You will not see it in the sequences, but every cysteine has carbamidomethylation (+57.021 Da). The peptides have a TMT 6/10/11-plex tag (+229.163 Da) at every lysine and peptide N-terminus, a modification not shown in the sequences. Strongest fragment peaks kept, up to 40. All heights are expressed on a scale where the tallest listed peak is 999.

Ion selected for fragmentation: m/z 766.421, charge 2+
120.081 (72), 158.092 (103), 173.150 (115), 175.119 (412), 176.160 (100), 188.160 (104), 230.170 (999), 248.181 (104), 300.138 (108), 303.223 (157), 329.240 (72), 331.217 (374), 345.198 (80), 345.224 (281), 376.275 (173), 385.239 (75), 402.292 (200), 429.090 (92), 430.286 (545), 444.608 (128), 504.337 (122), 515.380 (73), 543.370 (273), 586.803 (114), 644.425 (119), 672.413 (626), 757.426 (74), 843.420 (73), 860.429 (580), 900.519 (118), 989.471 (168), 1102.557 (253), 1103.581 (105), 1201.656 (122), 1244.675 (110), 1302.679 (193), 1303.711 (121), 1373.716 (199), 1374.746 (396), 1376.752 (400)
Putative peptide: TVIEPMASEGLR
P(correct): 0.99
Modifications: only the fixed ones | Elemental formula: C63[13C]4H115N16[15N]O21S | Monoisotopic mass: 1530.8279 Da | Explained intensity: 60% | Backbone bonds with an ion: 6 of 11 | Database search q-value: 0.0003 | Protein: Plasma membrane calcium-transporting ATPase 1 (Atp2b1, P11505) | Protein positions: 635-646 | Neutral mass: 1530.827 Da
Peaks accounted for:
230.170 → cleaved tag
672.413 → b4
860.429 → y8
430.286 → b2
175.119 → y1
331.217 → b1
345.224 → y3
543.370 → b3
1102.557 → y10
402.292 → a2
989.471 → y9
303.223 → a1
300.138 → internal PMA
158.092 → y1-NH3
515.380 → a3

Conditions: Source organism: Rattus norvegicus. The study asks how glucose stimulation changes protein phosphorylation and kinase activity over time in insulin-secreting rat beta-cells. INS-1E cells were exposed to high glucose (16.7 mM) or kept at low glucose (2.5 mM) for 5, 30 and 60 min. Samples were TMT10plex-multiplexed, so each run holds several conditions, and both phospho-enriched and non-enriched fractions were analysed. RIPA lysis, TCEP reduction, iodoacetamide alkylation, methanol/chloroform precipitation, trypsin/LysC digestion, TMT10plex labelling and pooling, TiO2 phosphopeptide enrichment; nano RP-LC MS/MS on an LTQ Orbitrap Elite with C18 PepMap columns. Experimental condition: strain: INS-1E; material: cell lysate; medium: Krebs-Ringer bicarbonate HEPES buffer; multiplexed conditions: high glucose 16.7 mM and low glucose 2.5 mM at 5, 30 and 60 min. Cleaved with trypsin. Instrument of acquisition: LTQ Orbitrap Elite.